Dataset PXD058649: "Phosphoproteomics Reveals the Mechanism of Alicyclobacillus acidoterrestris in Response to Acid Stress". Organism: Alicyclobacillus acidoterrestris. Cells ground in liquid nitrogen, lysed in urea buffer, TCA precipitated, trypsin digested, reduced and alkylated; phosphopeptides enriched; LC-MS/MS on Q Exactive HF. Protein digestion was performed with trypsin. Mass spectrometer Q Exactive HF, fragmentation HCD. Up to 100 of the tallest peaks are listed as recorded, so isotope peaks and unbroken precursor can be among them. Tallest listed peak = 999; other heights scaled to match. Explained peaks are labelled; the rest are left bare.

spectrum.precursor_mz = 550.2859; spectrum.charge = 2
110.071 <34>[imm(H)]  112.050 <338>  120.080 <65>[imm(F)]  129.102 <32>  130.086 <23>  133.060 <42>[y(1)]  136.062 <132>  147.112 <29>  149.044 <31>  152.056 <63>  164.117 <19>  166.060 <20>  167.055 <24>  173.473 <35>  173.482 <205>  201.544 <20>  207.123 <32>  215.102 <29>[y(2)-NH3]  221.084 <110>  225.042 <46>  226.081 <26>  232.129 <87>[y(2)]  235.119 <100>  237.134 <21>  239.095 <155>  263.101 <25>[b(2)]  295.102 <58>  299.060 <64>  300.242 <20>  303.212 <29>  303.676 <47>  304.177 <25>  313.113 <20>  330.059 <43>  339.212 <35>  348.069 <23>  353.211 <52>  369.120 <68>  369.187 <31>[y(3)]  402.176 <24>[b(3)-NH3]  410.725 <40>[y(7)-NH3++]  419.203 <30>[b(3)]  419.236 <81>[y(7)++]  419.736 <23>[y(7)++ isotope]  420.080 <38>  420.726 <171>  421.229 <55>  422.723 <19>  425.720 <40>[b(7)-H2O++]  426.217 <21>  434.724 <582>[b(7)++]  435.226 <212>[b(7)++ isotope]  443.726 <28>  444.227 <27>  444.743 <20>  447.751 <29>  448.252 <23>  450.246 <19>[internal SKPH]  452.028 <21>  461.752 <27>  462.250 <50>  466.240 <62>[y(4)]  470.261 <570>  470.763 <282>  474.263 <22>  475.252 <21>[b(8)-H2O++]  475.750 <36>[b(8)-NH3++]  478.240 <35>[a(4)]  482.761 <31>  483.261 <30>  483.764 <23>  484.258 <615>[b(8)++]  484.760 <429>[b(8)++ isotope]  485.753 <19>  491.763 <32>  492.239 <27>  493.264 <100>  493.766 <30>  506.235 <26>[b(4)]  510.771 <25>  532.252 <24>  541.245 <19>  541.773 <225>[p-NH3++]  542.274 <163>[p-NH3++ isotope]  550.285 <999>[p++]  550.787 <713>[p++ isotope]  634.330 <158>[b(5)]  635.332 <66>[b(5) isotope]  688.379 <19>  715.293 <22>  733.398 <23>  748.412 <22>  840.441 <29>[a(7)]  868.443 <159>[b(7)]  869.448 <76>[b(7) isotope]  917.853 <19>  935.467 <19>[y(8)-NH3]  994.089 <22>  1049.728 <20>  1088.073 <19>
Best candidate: FDRSKPHVN
Match confidence: 99%
Formula: C48H74N16O14 | Monoisotopic mass: 1098.5570 Da | Share of listed intensity explained: 57% | Protein match: Elongation factor Tu (tuf, T0D867) | Precursor neutral mass: 1098.557 Da | Specificity: one end was not made by the enzyme